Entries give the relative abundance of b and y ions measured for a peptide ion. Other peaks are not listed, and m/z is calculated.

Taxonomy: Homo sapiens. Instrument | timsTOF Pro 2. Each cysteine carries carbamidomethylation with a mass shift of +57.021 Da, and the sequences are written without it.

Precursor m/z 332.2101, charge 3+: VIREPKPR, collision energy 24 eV
[
272.172 : 100 y2,
369.261 : 46 b3,
391.735 : 49 y6++,
400.267 : 29 y3,
448.277 : 29 y7++,
497.319 : 47 y4,
498.303 : 72 b4,
626.362 : 84 y5
]

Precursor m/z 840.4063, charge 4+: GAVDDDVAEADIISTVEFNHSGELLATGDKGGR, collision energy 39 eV
[
228.134 : 34 b3,
232.140 : 51 y2,
289.162 : 12 y3,
295.156 : 71 y6++,
343.161 : 96 b4,
381.199 : 26 y8++,
417.257 : 70 y4,
437.741 : 54 y9++,
458.188 : 46 b5,
494.283 : 47 y10++,
532.284 : 11 y5,
573.215 : 88 b6,
589.305 : 30 y6,
630.831 : 26 y13++,
672.284 : 58 b7,
690.353 : 85 y7,
699.360 : 31 y14++,
743.321 : 30 b8,
761.390 : 70 y8,
829.916 : 49 y16++,
874.474 : 60 y9,
894.437 : 71 y17++,
943.971 : 25 y18++,
987.558 : 100 y10,
994.495 : 24 y19++,
1038.011 : 82 y20++,
1094.553 : 69 y21++,
1116.601 : 13 y11,
1151.095 : 13 y22++,
1173.622 : 31 y12,
1208.609 : 84 y23++,
1244.127 : 27 y24++,
1260.654 : 31 y13,
1299.614 : 64 b25++,
1308.649 : 29 y25++,
1344.167 : 27 y26++,
1397.713 : 13 y14,
1658.824 : 27 y16
]

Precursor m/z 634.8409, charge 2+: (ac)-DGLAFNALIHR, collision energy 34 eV
[
425.262 : 59 y3,
538.346 : 100 y4,
609.383 : 36 y5,
723.426 : 94 y6,
870.494 : 38 y7,
941.532 : 73 y8
]

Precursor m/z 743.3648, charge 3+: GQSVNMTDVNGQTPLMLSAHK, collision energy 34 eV
[
372.188 : 44 b4,
442.241 : 63 y4,
448.755 : 35 y8++,
486.231 : 23 b5,
555.325 : 32 y5,
686.365 : 63 y6,
698.374 : 100 y13++,
718.319 : 58 b7,
806.412 : 55 y15++,
896.502 : 50 y8,
928.953 : 78 y17++,
997.550 : 20 y9,
1022.004 : 38 y19++,
1125.609 : 24 y10,
1182.630 : 27 y11
]

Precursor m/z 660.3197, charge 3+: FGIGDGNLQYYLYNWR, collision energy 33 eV
[
475.241 : 11 y3,
490.230 : 23 b5,
638.305 : 55 y4,
661.294 : 17 b7,
751.389 : 11 y5,
774.378 : 27 b8,
902.437 : 31 b9,
914.452 : 100 y6,
1077.515 : 39 y7,
1341.647 : 31 b12
]